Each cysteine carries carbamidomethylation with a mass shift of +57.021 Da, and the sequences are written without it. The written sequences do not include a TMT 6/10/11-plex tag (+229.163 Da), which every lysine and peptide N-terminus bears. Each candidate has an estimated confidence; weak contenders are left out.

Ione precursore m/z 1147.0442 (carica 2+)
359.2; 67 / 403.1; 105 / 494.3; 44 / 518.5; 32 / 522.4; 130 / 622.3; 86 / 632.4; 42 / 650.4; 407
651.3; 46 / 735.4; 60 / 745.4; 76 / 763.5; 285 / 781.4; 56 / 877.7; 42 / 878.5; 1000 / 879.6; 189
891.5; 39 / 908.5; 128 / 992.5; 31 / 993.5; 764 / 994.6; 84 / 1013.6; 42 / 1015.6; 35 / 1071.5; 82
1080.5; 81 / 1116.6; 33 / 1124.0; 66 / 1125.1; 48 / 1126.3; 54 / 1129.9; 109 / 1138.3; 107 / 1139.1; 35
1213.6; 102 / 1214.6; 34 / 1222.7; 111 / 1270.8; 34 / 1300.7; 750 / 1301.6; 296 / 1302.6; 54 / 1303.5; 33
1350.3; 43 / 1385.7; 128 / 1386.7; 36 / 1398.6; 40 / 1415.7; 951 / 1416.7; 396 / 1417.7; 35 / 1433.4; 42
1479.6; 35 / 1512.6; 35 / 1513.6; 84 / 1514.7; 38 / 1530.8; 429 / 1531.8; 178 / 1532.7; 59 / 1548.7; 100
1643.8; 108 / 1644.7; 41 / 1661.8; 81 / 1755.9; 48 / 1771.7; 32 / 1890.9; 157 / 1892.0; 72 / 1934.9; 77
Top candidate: EYQLN(deam)DSAAYYLNDLDR
How sure: 99%
Modified residues: deamidation on N5
Monoisotopic mass: 2292.0749 Da
Explained intensity: 86%
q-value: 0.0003
Neutral mass: 2292.074 Da
Labelled peaks:
359.2 → b1
403.1 → y3
494.3 → a2
518.5 → y4
522.4 → b2
622.3 → a3
650.4 → b3
651.3 → b3 isotope
735.4 → a4
763.5 → b4
878.5 → b5
879.6 → b5 isotope
891.5 → y7-NH3
908.5 → y7
993.5 → b6
994.6 → b6 isotope
1071.5 → y8
1080.5 → b7
1138.3 → p-H2O 2+
1213.6 → y10
1214.6 → y10 isotope
1222.7 → b9
1300.7 → y11
1301.6 → y11 isotope
1385.7 → b10
1386.7 → b10 isotope
1398.6 → y12-NH3
1415.7 → y12
1416.7 → y12 isotope
1513.6 → y13-NH3
1514.7 → y13-NH3 isotope
1530.8 → y13
1548.7 → b11
1643.8 → y14
1661.8 → b12
1771.7 → y15
1890.9 → b14
1892.0 → b14 isotope
1934.9 → y16

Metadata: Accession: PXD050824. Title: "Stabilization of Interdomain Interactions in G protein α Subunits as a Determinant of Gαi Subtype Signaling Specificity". Organism of origin: Homo sapiens. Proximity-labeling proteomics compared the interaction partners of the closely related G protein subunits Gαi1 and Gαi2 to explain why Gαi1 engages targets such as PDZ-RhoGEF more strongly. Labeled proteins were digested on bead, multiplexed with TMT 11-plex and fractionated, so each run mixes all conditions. The digesting enzyme was trypsin. Acquisition: CID on Orbitrap Fusion. The fragment scans are low resolution (about ±0.5 m/z).